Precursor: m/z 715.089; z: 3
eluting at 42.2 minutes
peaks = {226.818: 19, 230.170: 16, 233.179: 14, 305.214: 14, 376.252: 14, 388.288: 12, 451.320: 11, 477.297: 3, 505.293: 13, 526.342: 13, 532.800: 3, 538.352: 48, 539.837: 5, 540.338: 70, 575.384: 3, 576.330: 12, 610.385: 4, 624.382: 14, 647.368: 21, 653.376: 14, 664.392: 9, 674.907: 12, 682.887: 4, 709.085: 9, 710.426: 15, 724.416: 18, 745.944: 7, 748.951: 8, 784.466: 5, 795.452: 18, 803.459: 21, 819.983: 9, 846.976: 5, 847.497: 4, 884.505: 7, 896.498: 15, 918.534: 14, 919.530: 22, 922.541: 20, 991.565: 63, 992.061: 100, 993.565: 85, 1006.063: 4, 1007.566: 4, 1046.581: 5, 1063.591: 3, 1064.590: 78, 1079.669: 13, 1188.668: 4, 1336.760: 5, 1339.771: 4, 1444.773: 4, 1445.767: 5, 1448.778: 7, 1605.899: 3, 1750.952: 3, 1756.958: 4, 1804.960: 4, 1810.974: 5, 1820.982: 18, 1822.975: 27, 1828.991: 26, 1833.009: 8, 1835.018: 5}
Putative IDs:
* (+304.21)-AEAAK(+304.21)PATAADSK(+304.21) (firm)
PTMs: a TMTpro tag on the N-terminus, a TMTpro tag on K5 and a TMTpro tag on K13; Elemental formula: C75[13C]21H162N18[15N]6O29; Intensity explained: 47%; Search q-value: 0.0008; Order not fixed by the main ion series: P6-A7
Ion assignments:
- 305.21: tag ion
- 376.25: b1
- 451.32: y1
- 477.30: a2
- 505.29: b2
- 532.80: y8²⁺
- 538.35: y2
- 540.34: b5²⁺
- 575.38: AAK(+304.21) internal
- 576.33: b3
- 624.38: b7²⁺
- 647.37: b4
- 653.38: y3
- 674.91: b8²⁺
- 709.09: parent-H2O³⁺
- 710.43: b9²⁺
- 724.42: y4
- 745.94: b10²⁺
- 748.95: y9²⁺
- 784.47: y10²⁺
- 795.45: y5
- 803.46: b11²⁺
- 819.98: y11²⁺
- 846.98: b12²⁺
- 884.51: y12²⁺
- 896.50: y6
- 1046.58: y8-H2O
- 1064.59: y8
- 1079.67: b5
- 1605.90: b11

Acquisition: Digested with trypsin. The data come from Orbitrap Fusion Lumos.